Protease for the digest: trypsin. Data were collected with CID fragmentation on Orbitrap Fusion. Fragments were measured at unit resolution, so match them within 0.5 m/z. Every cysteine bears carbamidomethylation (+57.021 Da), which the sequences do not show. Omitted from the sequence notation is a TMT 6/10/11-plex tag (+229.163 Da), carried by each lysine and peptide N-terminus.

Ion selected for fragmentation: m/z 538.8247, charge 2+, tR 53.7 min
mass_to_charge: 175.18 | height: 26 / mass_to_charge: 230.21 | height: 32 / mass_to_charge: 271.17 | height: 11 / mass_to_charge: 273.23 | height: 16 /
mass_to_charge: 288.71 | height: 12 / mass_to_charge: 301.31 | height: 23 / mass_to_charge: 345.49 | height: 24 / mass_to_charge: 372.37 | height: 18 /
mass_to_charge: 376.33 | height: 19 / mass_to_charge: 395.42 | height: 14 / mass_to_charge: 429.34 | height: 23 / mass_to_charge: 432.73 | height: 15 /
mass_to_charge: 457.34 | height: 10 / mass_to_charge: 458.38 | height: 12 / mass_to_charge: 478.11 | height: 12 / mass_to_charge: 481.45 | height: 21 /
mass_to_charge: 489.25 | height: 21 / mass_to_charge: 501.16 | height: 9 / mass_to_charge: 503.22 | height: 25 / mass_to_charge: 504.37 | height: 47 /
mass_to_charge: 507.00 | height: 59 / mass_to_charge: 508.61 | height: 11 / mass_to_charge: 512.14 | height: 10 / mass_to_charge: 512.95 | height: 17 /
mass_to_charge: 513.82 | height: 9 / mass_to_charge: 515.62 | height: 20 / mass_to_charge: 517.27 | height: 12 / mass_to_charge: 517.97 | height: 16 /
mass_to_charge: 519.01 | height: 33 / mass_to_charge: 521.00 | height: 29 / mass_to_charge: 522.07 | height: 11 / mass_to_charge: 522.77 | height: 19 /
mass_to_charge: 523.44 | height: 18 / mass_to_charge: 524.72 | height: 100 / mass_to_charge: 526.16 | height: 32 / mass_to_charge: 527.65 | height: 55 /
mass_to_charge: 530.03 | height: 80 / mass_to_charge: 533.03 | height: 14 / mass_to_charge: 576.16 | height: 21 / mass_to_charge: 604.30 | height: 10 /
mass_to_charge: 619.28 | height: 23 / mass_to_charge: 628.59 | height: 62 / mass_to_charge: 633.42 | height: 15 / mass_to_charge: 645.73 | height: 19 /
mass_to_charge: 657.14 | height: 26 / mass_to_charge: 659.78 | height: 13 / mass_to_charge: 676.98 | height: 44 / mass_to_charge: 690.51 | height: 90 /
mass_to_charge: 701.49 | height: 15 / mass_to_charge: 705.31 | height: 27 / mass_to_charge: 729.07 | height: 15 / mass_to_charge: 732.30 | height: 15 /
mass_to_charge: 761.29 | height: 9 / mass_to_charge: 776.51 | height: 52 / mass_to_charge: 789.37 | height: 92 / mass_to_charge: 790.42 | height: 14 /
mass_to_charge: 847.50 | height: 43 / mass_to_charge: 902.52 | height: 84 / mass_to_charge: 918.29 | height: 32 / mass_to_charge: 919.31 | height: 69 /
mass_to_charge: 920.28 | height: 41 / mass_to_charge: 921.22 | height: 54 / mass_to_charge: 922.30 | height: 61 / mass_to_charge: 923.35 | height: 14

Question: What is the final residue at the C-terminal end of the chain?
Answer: Arginine, symbol R.

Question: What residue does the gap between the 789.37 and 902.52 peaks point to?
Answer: A gap of 113.15 fits leucine or isoleucine (L/I), residue mass 113.08.

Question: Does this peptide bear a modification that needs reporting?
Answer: No modifications to list.

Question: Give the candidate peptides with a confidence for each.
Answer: AAGFNVLR
ID confidence: 98%

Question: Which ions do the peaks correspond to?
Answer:
y1	175.18
y4	501.16
y6	705.31
y7	776.51
b1	301.31
b2	372.37
b3	429.34
b5	690.51
b6	789.37
b7	902.52
y2-NH3	271.17
a1	273.23
prec-H2O++	530.03
b6 M+1	790.42

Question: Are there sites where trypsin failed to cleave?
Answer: No missed sites.

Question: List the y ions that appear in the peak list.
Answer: y1, y4, y6 and y7.